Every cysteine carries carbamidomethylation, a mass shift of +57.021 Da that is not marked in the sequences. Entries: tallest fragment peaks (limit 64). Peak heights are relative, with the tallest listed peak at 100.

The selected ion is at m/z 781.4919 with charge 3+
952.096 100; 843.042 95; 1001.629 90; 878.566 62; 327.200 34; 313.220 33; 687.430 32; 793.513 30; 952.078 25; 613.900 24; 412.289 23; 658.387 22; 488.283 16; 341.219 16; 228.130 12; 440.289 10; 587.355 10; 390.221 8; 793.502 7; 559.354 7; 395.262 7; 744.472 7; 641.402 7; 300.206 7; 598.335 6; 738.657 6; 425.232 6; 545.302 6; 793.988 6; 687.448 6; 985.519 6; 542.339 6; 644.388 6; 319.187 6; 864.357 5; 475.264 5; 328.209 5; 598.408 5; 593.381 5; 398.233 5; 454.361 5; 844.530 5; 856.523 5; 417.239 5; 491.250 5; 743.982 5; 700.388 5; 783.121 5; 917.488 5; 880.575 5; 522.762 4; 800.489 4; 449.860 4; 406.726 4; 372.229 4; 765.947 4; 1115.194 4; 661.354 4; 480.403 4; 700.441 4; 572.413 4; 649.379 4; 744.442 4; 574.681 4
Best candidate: IGGLVFAVVLFSVGILLILSRR
Probability correct: 90%
Competing matches: none close
Modifications: none; Chemical formula: C113H192N28O25; Calculated mass: 2341.4613 Da; Bond coverage: 10 of 21; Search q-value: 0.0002; Protein: FXYD domain-containing ion transport regulator 6 (Fxyd6, Q91XV6); Species: Rattus norvegicus; Neutral mass: 2341.454 Da; Residues the ladder does not order: S12-R22
Interpreted peaks: b3+ 228.13 | a4+ 313.22 | GGLV internal 327.20 | b4+ 341.22 | a5+ 412.29 | b5+ 440.29 | b6+ 587.36 | y11++ 613.90 | b7+ 658.39 | y12++ 687.43 | y13++ 743.98 | y14++ 793.51 | y15++ 843.04 | b9+ 856.52 | y16++ 878.57 | y17++ 952.10 | y18++ 1001.63 | y21++ 1115.19

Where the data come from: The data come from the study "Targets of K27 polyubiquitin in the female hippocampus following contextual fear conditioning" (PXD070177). The sample is from Rattus norvegicus. Digestion enzyme: trypsin. The spectra were recorded on Bruker Daltonics timsTOF series.